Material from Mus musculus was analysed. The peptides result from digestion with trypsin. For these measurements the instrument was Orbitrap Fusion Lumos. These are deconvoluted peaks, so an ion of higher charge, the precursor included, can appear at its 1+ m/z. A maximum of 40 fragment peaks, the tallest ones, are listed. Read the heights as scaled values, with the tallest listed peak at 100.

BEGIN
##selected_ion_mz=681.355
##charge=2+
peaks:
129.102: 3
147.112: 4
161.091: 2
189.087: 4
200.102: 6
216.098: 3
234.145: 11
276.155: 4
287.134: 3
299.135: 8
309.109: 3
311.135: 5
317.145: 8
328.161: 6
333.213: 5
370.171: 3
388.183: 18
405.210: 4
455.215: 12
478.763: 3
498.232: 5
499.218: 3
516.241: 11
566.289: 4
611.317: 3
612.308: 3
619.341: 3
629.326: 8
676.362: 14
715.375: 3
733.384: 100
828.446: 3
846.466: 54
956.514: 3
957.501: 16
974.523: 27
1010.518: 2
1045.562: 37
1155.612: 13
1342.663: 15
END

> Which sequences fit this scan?
STQAQLSEWRR, probability 90%

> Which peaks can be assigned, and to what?
161.091 (a(2)) | 189.087 (b(2)) | 200.102 (internal-QA) | 299.135 (b(3)-H2O) | 317.145 (b(3)) | 328.161 (internal-QAQ) | 370.171 (b(4)-H2O) | 388.183 (b(4)) | 478.763 (y(7)-H2O²⁺) | 498.232 (b(5)-H2O) | 499.218 (b(5)-NH3) | 516.241 (b(5)) | 611.317 (b(6)-H2O) | 612.308 (b(6)-NH3) | 629.326 (b(6)) | 715.375 (y(5)-H2O) | 733.384 (y(5)) | 828.446 (y(6)-H2O) | 846.466 (y(6)) | 956.514 (y(7)-H2O) | 957.501 (y(7)-NH3) | 974.523 (y(7)) | 1045.562 (y(8)) | 1155.612 (y(9)-H2O)

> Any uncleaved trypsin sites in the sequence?
Yes, 1: after R10.